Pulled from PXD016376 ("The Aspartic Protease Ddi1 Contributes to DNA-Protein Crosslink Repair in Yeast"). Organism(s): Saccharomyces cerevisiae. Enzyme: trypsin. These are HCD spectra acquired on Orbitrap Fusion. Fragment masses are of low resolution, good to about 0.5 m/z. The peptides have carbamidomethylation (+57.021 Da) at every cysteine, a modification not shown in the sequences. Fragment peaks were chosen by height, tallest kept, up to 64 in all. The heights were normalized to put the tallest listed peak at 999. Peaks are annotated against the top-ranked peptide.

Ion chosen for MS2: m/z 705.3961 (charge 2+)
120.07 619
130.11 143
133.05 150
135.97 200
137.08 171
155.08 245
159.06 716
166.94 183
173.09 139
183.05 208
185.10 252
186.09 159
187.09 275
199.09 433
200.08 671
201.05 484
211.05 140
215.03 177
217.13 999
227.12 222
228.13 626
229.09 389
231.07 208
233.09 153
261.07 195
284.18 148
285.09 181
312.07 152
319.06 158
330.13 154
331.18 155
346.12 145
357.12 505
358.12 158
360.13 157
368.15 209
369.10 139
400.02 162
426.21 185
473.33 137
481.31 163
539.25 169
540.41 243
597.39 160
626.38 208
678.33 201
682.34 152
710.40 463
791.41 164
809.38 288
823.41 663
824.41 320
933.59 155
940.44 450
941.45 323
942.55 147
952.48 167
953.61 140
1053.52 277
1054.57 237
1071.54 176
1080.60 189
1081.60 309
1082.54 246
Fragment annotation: 155.08 -> y1+ +K(+8.01), 426.21 -> y4+ +GTL, 539.25 -> y5+ +L, 626.38 -> y6+ +S, 940.44 -> y8+ +WQ, 1053.52 -> y9+ +I, 228.13 -> b2+ +NL, 357.12 -> b3+ +E, 211.05 -> b2-NH3+, 200.08 -> a2+, 159.06 -> imm. W, 358.12 -> b3+ isotope, 941.45 -> y8+ isotope
Putative peptide: NLEIWQSLGTLK(+8.01) [99%]
Chemical formula: C58[13C]6H104N14[15N]2O19 | Calculated mass: 1408.7806 Da | Mass error: -2.1 ppm | Share of listed intensity explained: 28% | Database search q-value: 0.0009 | Observed mass: 1408.778 Da | Residues the ladder does not order: N1-L2, W5-Q6, G9-L11